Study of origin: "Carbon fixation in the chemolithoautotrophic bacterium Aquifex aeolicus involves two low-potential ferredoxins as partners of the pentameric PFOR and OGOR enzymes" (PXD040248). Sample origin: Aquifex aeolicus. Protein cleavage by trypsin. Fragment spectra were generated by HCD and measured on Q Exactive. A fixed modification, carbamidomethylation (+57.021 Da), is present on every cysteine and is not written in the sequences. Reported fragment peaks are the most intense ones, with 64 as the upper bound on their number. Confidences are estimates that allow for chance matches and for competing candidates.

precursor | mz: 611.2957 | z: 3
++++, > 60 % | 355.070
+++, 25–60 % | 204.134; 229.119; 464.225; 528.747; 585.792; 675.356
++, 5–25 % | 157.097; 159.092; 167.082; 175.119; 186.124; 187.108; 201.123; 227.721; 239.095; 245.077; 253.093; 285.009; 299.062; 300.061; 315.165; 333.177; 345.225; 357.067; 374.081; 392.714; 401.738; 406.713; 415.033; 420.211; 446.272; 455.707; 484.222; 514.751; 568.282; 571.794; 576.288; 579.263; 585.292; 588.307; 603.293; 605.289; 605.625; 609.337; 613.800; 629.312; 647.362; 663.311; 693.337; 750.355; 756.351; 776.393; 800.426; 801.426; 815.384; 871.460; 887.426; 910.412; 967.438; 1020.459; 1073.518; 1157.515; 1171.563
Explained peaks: [(159.092, "immonium W"), (186.124, "y2-H2O"), (187.108, "y2-NH3"), (204.134, "y2"), (245.077, "int. DE"), (253.093, "int. HD"), (315.165, "y3-H2O"), (333.177, "y3"), (406.713, "b7++"), (420.211, "y4"), (455.707, "b8-NH3++"), (464.225, "b8++"), (528.747, "b9++"), (576.288, "b5"), (579.263, "y10++"), (585.292, "b10++"), (605.289, "precursor-H2O+++"), (605.625, "precursor-NH3+++"), (613.800, "b11++"), (647.362, "a6"), (663.311, "y6"), (675.356, "b6"), (750.355, "b13++"), (776.393, "y7"), (887.426, "y8-H2O"), (910.412, "b8-NH3"), (1020.459, "y9"), (1157.515, "y10")]
Peptide: RFGSQVHDEIGWSEGK (confidence 99%)
Monoisotopic mass: 1830.8649 Da
Explained intensity: 48%
Backbone bonds with an ion: 10 of 15